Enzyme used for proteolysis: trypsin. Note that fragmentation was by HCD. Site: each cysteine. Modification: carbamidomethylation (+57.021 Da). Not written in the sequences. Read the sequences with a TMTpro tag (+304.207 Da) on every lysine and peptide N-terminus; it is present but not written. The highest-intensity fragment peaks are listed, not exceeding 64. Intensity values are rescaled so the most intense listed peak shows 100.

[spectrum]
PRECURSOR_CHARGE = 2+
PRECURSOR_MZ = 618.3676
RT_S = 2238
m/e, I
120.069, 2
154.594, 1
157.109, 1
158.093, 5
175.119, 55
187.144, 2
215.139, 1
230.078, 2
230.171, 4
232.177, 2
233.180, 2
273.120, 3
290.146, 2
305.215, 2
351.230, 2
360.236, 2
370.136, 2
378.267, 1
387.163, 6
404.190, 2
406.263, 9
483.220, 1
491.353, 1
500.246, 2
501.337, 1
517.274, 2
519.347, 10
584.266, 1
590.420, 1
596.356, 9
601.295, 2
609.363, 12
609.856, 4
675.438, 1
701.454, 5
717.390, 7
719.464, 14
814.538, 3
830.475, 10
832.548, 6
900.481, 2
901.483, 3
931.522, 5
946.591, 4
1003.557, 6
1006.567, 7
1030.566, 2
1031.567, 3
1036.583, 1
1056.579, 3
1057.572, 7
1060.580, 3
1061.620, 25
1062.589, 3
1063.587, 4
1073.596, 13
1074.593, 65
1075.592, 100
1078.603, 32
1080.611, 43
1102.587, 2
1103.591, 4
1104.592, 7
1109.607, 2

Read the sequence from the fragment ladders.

Precursor: m/z 618.3676; charge: 2+; neutral mass: 1234.721 Da.

y ions, from the C-terminus, starting at water plus a proton (19.018):
y1 175.119: +156.101 = R
y2 290.146: +115.027 = D
y3 404.190: +114.044 = N
y4 517.274: +113.084 = L/I
y6 717.390: +200.116 = possibly L/I + S, or T + V (order not shown)
y7 830.475: +113.085 = L/I
Last y ion to MH+: 405.25 = T with the terminal +304.21

Here is the b series, read from the N-terminus and starting from a proton (1.007):
b1 406.263: +405.256 = T with the terminal +304.21
b2 519.347: +113.084 = L/I
b4 719.464: +200.117 = possibly L/I + S, or T + V (order not shown)
b5 832.548: +113.084 = L/I
b6 946.591: +114.043 = N
b7 1061.620: +115.029 = D
How far from the last b ion to MH+ minus water? 156.10 = R

That gives TL{200.117}LNDR; these steps do not settle the rest. Read L as L or I.

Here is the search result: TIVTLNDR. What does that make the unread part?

Gap 200.117 -> VT (200.116)
Whole peptide: calculated 1234.721 Da, measured 1234.721.

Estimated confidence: confident
Explained peaks: y1-H2O = 157.109, y1-NH3 = 158.093, y1 = 175.119, y2-NH3 = 273.120, y2 = 290.146, cleaved tag = 305.215, a1 = 378.267, y3-NH3 = 387.163, y3 = 404.190, b1 = 406.263, a2 = 491.353, y4-NH3 = 500.246, b2-H2O = 501.337, y4 = 517.274, b2 = 519.347, a3 = 590.420, y5-NH3 = 601.295, p-H2O(2+) = 609.363, p-NH3(2+) = 609.856, b4-H2O = 701.454, y6 = 717.390, b4 = 719.464, b5-H2O = 814.538, y7 = 830.475, b5 = 832.548, b6 = 946.591, b7 = 1061.620